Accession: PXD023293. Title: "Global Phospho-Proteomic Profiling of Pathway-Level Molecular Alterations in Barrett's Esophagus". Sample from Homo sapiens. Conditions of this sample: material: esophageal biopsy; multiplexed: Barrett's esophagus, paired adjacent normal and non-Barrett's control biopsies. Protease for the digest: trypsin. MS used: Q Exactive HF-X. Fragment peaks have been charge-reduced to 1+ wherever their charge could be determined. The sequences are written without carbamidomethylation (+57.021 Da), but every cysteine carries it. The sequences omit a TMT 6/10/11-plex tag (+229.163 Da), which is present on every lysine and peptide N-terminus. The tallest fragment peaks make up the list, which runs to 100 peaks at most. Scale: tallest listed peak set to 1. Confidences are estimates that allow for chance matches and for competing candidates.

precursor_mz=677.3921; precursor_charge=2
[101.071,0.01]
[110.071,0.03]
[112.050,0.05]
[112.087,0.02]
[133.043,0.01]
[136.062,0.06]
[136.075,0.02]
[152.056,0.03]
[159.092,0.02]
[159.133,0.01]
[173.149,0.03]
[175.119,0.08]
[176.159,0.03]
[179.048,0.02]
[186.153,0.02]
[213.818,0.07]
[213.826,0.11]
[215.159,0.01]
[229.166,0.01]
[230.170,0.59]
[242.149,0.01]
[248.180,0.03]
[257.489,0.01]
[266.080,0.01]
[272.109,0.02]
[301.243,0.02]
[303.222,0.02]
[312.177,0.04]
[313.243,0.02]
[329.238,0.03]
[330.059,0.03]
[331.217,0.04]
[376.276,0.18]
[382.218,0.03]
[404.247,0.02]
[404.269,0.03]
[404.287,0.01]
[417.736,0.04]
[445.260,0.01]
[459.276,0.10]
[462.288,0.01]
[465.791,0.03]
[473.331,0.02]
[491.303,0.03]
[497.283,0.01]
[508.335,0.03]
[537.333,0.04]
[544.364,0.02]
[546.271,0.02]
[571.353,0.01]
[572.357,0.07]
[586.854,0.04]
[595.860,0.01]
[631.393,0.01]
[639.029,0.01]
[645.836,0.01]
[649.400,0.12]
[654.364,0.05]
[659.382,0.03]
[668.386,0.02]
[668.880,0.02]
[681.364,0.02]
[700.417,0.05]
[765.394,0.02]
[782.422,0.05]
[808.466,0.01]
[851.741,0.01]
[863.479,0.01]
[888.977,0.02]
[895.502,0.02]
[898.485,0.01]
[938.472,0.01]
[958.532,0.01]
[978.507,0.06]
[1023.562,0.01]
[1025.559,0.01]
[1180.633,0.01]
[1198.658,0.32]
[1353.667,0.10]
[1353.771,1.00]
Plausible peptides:
1) TQIQYDK | very high, 99%
Modifications: only the fixed ones | Chemical formula: C55[13C]8H102N12[15N]2O18 | Calculated mass: 1352.7706 Da | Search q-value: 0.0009 | From protein: Tripartite motif-containing protein 5 (TRIM5, Q9C035) | Taxon: Homo sapiens | Stretches of unproven order: none
Peak identities:
Imm-Q 101.071
Imm-Y 136.075
cleaved tag 230.170
a_1 303.222
b_1 331.217
y_1 376.276
b_2 459.276
y_2 491.303
a_3 544.364
b_3 572.357
y_3 654.364
precursor-H2O(2+) 668.386
precursor-NH3(2+) 668.880
b_4 700.417
y_4-NH3 765.394
y_4 782.422
b_5 863.479
y_5 895.502
b_6 978.507
y_6 1023.562
precursor 1353.771